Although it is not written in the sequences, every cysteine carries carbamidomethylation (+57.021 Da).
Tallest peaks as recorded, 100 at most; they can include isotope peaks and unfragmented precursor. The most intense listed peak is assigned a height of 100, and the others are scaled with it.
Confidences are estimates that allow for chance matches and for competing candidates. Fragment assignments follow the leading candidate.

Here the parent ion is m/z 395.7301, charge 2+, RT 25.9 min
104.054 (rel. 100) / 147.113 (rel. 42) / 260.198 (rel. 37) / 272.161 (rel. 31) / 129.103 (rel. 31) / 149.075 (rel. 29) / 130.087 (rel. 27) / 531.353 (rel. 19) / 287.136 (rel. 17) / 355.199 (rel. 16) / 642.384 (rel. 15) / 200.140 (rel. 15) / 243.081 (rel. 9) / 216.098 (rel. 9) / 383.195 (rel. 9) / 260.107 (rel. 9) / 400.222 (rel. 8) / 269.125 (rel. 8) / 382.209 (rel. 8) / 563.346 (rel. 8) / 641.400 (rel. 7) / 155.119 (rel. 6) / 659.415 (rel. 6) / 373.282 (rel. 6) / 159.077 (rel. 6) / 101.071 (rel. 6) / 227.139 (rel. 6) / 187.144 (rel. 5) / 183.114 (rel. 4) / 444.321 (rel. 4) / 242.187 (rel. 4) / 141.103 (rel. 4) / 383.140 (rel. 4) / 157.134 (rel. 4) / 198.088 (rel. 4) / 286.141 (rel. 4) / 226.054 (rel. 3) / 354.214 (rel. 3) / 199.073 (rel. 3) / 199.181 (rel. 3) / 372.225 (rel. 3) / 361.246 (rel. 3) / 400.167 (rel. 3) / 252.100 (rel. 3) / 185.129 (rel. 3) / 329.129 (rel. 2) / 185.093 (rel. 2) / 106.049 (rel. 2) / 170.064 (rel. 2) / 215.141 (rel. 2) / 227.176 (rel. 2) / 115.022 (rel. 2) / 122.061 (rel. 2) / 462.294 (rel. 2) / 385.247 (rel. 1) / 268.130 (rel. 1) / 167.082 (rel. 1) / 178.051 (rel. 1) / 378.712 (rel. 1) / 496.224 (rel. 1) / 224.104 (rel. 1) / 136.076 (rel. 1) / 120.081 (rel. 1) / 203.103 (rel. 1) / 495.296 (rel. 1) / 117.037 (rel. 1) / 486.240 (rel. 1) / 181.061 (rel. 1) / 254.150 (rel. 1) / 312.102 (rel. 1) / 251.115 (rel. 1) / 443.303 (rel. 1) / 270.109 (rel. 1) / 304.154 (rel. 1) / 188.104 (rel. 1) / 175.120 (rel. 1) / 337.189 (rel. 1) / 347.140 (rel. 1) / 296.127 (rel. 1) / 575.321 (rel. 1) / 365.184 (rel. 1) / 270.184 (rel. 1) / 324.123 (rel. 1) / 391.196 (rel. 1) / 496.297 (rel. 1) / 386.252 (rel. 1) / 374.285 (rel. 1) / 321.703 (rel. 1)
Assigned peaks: {"147.113": "y1 +K", "260.198": "y2 +I", "373.282": "y3 +I", "444.321": "y4 +A", "531.353": "y5 +S", "659.415": "y6 +Q", "260.107": "b2 +MQ", "347.140": "b3 +S", "129.103": "y1-H2O", "130.087": "y1-NH3", "242.187": "y2-H2O", "641.400": "y6-H2O", "642.384": "y6-NH3", "243.081": "b2-NH3", "329.129": "b3-H2O", "400.167": "b4-H2O", "157.134": "AI-CO internal", "159.077": "SA internal", "185.129": "AI internal", "188.104": "QS-CO internal", "198.088": "QS-H2O internal", "199.181": "II-CO internal", "216.098": "QS internal", "227.176": "II internal", "254.150": "SAI-H2O internal", "269.125": "QSA-H2O internal", "272.161": "SAI internal", "287.136": "QSA internal", "385.247": "SAII internal", "400.222": "QSAI internal", "101.071": "immonium Q", "104.054": "immonium M", "374.285": "y3 13C", "386.252": "SAII internal 13C"}
Match: MQSAIIK
Estimated probability: 0.99
Formula: C34H63N9O10S; Calculated monoisotopic mass: 789.4419 Da; Precursor mass error: +4.8 ppm; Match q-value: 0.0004; Residues whose order the peaks leave open: none

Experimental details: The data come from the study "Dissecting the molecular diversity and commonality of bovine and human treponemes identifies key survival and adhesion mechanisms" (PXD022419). The sample was digested using trypsin. Recorded on Q Exactive.